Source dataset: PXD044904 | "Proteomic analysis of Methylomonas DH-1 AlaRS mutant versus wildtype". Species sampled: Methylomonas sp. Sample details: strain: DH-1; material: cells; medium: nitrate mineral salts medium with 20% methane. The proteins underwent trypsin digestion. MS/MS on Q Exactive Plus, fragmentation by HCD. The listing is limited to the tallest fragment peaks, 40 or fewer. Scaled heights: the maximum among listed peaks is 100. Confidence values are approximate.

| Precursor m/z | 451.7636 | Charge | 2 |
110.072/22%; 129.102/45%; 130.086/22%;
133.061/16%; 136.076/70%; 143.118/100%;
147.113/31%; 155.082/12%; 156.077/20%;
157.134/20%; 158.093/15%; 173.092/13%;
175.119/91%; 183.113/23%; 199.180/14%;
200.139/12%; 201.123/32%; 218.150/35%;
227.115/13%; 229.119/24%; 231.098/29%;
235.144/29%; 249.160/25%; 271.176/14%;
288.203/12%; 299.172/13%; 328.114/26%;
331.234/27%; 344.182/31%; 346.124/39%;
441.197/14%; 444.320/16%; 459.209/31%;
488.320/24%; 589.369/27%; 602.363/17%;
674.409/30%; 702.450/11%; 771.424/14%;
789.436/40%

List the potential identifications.
IDTELLAK [near certain]

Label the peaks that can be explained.
129.102: y1-H2O, 789.436: y7, 346.124: internal DTE, 218.150: y2, 201.123: a2, 459.209: b4, 147.113: y1, 344.182: internal TEL, 674.409: y6, 331.234: y3, 328.114: internal DTE-H2O, 229.119: b2, 130.086: y1-NH3, 444.320: y4, 771.424: y7-H2O, 441.197: b4-H2O, 200.139: y2-H2O

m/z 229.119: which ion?
m/z: 229.119 | Ion: b2 | Description: the first 2 residues (ID), charge 1+

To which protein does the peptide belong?
Ferrous iron transport protein B (A1356_19005, A0AA91D9N3, Methylomonas koyamae), residues 134 to 141.

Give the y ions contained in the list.
y1, y2, y3, y4, y6 and y7.

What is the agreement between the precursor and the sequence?
Taking 451.7633 as the calculated m/z, the error equals +0.7 ppm.